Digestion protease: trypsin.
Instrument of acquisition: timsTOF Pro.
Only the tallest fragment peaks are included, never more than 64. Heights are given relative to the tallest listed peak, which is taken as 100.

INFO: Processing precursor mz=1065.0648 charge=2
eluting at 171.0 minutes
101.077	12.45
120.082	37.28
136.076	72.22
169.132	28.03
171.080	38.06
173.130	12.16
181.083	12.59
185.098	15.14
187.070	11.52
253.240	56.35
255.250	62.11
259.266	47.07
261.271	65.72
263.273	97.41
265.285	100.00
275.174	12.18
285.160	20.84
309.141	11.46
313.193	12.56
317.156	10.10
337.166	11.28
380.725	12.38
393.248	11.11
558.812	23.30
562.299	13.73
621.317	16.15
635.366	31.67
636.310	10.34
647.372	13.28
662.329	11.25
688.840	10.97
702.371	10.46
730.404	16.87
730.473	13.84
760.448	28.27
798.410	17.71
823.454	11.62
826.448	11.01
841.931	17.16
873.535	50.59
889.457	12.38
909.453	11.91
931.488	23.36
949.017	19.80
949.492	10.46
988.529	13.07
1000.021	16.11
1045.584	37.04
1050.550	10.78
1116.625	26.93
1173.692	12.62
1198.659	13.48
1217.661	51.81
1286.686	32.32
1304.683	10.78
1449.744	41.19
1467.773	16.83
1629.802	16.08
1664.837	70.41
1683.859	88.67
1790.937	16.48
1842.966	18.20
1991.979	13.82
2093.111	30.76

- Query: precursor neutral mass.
  2128.115 Da = 2 × (m/z − 1.00728).

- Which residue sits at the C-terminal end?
  L/I (leucine or isoleucine).

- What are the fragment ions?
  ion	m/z
Y immonium	136.076
b3	647.372
b4	760.448
b5	873.535
b7	1045.584
b8	1116.625
b9	1217.661
b10-18	1286.686
b10	1304.683
b11-18	1449.744
b11	1467.773
b13-18	1664.837

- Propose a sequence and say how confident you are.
  (tmtpro)-LNDLLGDATSYQSLTTL (firm, 99%)

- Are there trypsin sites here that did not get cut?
  Missed cleavages: none.